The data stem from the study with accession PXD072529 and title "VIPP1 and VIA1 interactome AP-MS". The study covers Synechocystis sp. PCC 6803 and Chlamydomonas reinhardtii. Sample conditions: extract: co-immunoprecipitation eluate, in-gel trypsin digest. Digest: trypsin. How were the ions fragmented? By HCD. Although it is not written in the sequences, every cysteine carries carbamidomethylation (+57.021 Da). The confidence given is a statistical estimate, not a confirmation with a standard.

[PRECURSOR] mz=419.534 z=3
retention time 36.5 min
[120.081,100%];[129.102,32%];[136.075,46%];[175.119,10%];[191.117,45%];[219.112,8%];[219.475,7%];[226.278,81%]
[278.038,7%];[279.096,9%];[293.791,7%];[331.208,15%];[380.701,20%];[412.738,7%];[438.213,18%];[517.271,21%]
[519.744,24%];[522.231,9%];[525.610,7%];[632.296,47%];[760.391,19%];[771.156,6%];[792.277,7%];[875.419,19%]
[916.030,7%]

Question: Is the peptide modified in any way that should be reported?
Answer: No.

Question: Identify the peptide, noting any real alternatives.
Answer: AFYDKDGEGVR (high)

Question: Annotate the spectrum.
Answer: 120.081 -> imm(F) | 136.075 -> imm(Y) | 175.119 -> y1 | 191.117 -> a2 | 219.112 -> b2 | 279.096 -> YD internal | 331.208 -> y3 | 380.701 -> y7++ | 438.213 -> y8++ | 517.271 -> y5 | 519.744 -> y9++ | 632.296 -> y6 | 760.391 -> y7 | 875.419 -> y8

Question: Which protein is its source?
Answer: Uncharacterized protein (CHLRE_16g688550v5, A8JBA7, Chlamydomonas reinhardtii), residues 201 to 211.

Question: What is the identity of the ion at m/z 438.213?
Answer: The peak at m/z 438.213 is assigned to y8++, which represents the last 8 residues (DKDGEGVR), charge 2+.

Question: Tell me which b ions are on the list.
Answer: b2.

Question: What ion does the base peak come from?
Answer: The ion imm(F) accounts for m/z 120.081: the immonium ion of phenylalanine.